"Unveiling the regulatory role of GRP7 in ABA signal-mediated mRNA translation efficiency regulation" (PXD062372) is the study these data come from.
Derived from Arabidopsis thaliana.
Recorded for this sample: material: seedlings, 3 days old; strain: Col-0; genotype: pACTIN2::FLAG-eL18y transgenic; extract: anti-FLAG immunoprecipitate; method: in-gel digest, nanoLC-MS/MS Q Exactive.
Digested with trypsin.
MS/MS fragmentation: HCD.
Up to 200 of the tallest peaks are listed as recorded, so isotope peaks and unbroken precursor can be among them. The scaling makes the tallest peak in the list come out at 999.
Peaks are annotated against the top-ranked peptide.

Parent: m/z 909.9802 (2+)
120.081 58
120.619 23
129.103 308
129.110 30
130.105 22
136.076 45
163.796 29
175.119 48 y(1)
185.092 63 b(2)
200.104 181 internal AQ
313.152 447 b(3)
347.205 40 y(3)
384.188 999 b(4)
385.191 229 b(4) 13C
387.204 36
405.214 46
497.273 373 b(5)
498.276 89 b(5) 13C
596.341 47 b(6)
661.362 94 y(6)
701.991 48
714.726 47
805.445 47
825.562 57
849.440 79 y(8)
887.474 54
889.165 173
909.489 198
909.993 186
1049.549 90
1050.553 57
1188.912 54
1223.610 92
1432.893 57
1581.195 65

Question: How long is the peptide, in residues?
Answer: It has 18 residues.

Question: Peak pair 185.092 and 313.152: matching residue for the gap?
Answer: gap=128.060; residue=glutamine (Q); residue mass=128.059

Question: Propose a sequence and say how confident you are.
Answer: (+42.01)-AAQALVSSSLTSSVQTAR (0.99)

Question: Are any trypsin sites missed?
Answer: No missed cleavages.

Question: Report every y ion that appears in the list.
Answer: y1, y3, y6 and y8.